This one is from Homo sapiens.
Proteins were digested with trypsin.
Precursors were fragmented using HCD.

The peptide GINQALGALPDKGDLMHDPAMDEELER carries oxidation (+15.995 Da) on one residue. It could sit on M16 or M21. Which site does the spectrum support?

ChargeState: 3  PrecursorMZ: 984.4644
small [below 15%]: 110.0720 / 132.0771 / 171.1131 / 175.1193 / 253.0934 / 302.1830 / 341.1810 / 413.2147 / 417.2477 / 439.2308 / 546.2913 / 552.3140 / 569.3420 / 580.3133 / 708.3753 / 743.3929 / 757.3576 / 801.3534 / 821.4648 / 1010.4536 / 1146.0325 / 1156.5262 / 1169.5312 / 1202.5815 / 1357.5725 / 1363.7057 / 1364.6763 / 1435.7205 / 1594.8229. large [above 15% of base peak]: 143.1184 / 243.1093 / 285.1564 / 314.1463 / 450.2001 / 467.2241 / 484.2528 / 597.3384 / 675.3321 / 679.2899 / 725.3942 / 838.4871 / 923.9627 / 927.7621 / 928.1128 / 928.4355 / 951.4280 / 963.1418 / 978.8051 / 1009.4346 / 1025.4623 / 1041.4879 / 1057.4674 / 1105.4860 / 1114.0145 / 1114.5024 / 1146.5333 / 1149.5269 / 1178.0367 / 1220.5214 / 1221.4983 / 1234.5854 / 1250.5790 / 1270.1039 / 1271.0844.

Supporting ion data: y11^2 at 679.2899, b18^2 at 923.9627 and y10 at 1220.5214. Fit: M21, not M16. The site is M21, and the peptide is written GINQALGALPDKGDLMHDPAM(ox)DEELER.

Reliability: 0.99
Marked peaks: 1105.4860 -> y9, 1178.0367 -> y21^2, 1057.4674 -> y18^2, 1234.5854 -> y22^2, 1041.4879 -> y9-CH4SO, 484.2528 -> b5, 243.1093 -> internal-NQ, 923.9627 -> b18^2, 1146.5333 -> y21-CH4SO^2 iso1, 1270.1039 -> y23^2, 675.3321 -> y5, 1025.4623 -> y18-CH4SO^2, 951.4280 -> y16^2, 1220.5214 -> y10, 1114.0145 -> y19^2, 467.2241 -> b5-NH3, 978.8051 -> parent-NH3^3, 285.1564 -> b3, 597.3384 -> b6, 143.1184 -> a2, 963.1418 -> parent-CH4SO^3, 679.2899 -> y11^2, 314.1463 -> internal-NQA, 838.4871 -> b9, 1149.5269 -> y20^2, 725.3942 -> b8, 1202.5815 -> y22-CH4SO^2, 1357.5725 -> y11, 1146.0325 -> y21-CH4SO^2, 580.3133 -> b6-NH3, 175.1193 -> y1, 708.3753 -> b8-NH3, 801.3534 -> y13^2, 171.1131 -> b2, 341.1810 -> internal-PDK, 253.0934 -> internal-HD, 546.2913 -> y4, 413.2147 -> b4, 1594.8229 -> b16, 569.3420 -> a6, 110.0720 -> imm. H, 417.2477 -> y3, 1169.5312 -> y21-NH3^2